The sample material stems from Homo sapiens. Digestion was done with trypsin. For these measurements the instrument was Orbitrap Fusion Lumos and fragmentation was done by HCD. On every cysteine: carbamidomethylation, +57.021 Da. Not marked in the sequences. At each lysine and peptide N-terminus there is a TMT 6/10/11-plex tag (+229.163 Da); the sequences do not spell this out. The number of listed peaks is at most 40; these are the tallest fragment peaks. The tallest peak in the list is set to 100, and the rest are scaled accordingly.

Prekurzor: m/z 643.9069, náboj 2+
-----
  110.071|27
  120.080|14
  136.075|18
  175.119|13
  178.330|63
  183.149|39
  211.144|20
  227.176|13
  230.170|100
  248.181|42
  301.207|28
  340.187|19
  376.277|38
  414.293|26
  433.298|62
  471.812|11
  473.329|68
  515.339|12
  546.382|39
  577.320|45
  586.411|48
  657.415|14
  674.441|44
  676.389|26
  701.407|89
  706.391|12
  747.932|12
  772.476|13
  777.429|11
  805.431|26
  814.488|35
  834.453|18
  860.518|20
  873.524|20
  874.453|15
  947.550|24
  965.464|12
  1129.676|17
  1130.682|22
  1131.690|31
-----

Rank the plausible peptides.
ALTADLPK
P(correct): 99%

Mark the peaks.
230.170: intact tag, 701.407: b5, 473.329: y2, 586.411: y3, 376.277: y1, 814.488: b6, 301.207: b1, 414.293: b2, 873.524: y6, 772.476: y5, 515.339: b3